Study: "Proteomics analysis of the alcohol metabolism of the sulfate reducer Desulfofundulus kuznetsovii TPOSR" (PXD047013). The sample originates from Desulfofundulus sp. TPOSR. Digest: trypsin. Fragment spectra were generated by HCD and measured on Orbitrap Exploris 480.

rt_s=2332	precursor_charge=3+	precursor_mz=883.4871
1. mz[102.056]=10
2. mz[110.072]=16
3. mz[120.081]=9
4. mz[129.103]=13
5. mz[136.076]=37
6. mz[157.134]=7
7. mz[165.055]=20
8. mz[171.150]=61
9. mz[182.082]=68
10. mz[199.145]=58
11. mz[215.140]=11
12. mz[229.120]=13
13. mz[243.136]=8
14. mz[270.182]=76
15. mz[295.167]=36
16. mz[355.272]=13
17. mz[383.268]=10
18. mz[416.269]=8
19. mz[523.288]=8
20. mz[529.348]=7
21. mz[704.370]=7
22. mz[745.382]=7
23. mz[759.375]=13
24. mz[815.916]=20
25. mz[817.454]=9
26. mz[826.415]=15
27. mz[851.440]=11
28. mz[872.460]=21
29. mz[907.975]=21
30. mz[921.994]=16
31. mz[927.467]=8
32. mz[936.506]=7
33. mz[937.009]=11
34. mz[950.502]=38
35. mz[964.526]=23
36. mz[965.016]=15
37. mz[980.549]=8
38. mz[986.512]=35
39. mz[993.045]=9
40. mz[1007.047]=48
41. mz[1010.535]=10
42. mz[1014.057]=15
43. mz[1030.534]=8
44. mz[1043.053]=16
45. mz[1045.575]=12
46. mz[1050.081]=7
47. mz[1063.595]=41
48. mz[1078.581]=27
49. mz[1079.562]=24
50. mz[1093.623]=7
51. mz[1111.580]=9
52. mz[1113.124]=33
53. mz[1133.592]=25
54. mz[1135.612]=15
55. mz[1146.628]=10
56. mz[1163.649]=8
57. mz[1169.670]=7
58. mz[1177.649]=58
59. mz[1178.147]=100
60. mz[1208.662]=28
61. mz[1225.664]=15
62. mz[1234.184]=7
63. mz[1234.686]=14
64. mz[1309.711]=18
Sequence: VVALPTRDQIDTPVQEHLIVELY - confident
Chemical formula: C120H194N30O37 | Error: +6.5 ppm | Explained intensity: 64% | Backbone bonds with an ion: 13 of 22 | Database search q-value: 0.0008 | From protein: Small ribosomal subunit protein uS4 (rpsD, A0A1M6GAD1) | Position in protein: 184-206 | Observed mass: 2647.439 Da | Residues the ladder does not order: P5-Q9, I10-D11, P13-Q15, E16-H17
Fragment annotation: 182.082 is y1, 295.167 is y2, 1133.592 is y19(2+), 1225.664 is y21(2+), 199.145 is b2, 270.182 is b3, 383.268 is b4, 980.549 is b9, 1208.662 is b11, 1309.711 is b12, 817.454 is b15(2+), 950.502 is b17(2+), 1007.047 is b18(2+), 1063.595 is b19(2+), 1113.124 is b20(2+), 1177.649 is b21(2+), 1234.184 is b22(2+), 171.150 is a2, 355.272 is a4, 215.140 is EL-CO internal, 229.120 is ID internal, 243.136 is EL internal, 102.056 is E immonium, 110.072 is H immonium, 136.076 is Y immonium, 1178.147 is b21(2+) iso1, 1234.686 is b22(2+) iso1